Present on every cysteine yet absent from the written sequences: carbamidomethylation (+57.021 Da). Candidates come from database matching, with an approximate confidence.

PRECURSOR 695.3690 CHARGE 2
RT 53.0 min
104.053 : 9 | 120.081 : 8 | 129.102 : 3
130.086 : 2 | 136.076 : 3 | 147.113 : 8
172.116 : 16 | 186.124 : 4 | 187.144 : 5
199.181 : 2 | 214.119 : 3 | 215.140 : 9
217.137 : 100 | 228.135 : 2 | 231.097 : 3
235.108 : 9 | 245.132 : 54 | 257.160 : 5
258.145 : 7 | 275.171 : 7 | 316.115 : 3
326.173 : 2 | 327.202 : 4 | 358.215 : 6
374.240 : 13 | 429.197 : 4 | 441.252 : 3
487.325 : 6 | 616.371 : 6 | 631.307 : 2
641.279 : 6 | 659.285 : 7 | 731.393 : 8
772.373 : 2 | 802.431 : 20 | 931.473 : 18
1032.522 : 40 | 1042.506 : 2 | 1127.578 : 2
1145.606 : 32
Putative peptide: MILTEADEIVQK
Est. probability: 99%
Molecular formula: C60H104N14O21S | Monoisotopic mass: 1388.7221 Da | Species: Sordaria macrospora
Peak identities: y1 (147.113) | y2 (275.171) | y3 (374.240) | y4 (487.325) | y5 (616.371) | y6 (731.393) | y7 (802.431) | y8 (931.473) | y9 (1032.522) | y10 (1145.606) | b2 (245.132) | b3 (358.215) | y1-H2O (129.102) | y1-NH3 (130.086) | y2-H2O (257.160) | y2-NH3 (258.145) | b4-H2O (441.252) | a2 (217.137) | internal LT-CO (187.144) | internal LT (215.140) | internal VQ (228.135) | internal TE (231.097) | internal EAD (316.115) | internal ADEI (429.197) | Imm-M (104.053)

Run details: Sample source (organism): Sordaria macrospora. Sample conditions: strain: R19027 (wild type); genotype: wild type; genome: PRJNA391581; material: mycelium; time: 7 days; medium: BMM liquid medium; method: trypsin digestion, pH 8. The sample was digested using trypsin.